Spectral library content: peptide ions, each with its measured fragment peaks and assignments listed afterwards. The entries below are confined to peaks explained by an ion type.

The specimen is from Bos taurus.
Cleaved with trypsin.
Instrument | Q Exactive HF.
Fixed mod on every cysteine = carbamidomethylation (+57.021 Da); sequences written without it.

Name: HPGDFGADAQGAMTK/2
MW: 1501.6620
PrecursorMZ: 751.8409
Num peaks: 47
104.06 11 immonium M
110.07 65 immonium H
120.08 2 immonium F
129.07 1 internal GA
129.10 21 y1-H2O
130.09 8 y1-NH3
147.11 18 y1
155.08 4 internal PG
217.11 2 b2-H2O
230.15 6 y2-H2O
233.10 2 internal MT
235.12 100 b2
248.17 26 y2
270.11 15 internal PGD
274.13 12 b3-H2O
379.20 16 y3
407.17 3 b4
434.69 1 b9 2+
450.25 5 y4
507.26 14 y5
518.22 10 b11-H2O 2+
527.24 5 b11 2+
527.74 5 b11 2+ iso1
554.24 2 b5
635.33 3 y6
670.29 2 b14-NH3 2+
674.32 2 y14-H2O 2+
683.31 20 y14 2+
706.36 13 y7
742.83 33 precursor-H2O 2+
743.33 36 precursor-NH3 2+
779.31 8 b8-H2O
797.34 5 b8
821.40 5 y8
850.37 3 b9-H2O
949.45 9 y10
978.41 2 b10-H2O
1035.44 2 b11-H2O
1096.53 6 y11
1106.49 5 b12-H2O
1107.49 5 b12-H2O iso1
1124.50 7 b12
1211.55 8 y12
1237.53 2 b13-H2O
1255.52 2 b13
1268.56 17 y13
1365.63 7 y14
Reliability: 0.99